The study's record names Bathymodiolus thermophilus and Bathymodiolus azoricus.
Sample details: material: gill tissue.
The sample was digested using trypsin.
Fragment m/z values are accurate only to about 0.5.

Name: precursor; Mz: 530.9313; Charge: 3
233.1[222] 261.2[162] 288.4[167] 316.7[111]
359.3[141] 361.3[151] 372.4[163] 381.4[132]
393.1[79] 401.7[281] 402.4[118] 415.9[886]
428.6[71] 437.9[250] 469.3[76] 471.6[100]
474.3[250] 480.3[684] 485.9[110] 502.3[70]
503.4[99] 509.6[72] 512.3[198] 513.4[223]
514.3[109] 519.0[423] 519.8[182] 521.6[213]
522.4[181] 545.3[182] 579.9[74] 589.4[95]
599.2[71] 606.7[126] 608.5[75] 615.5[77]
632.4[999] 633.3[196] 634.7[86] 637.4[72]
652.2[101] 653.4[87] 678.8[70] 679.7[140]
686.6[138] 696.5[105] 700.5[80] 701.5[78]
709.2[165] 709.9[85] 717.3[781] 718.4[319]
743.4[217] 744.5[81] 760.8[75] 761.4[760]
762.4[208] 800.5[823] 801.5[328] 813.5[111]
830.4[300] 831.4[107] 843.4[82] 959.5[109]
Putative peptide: M(+15.99)NVIDQIESEQLR, very high
Mods: oxidation on M1; Molecular formula: C65H111N19O25S; Calculated mass: 1589.7719 Da; Precursor mass error: +0.1 ppm; Explained intensity: 51%; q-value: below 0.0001; Observed mass: 1589.772 Da
Fragment ions: 316.7 y5++ | 359.3 b6++ | 361.3 b3 | 381.4 y6++ | 415.9 b7++ | 437.9 y7++ | 474.3 b4 | 480.3 b8++ | 545.3 y4 | 589.4 b5 | 632.4 y5 | 633.3 y5 iso1 | 709.2 b12++ | 717.3 b6 | 718.4 b6 iso1 | 761.4 y6 | 762.4 y6 iso1 | 830.4 b7 | 831.4 b7 iso1 | 959.5 b8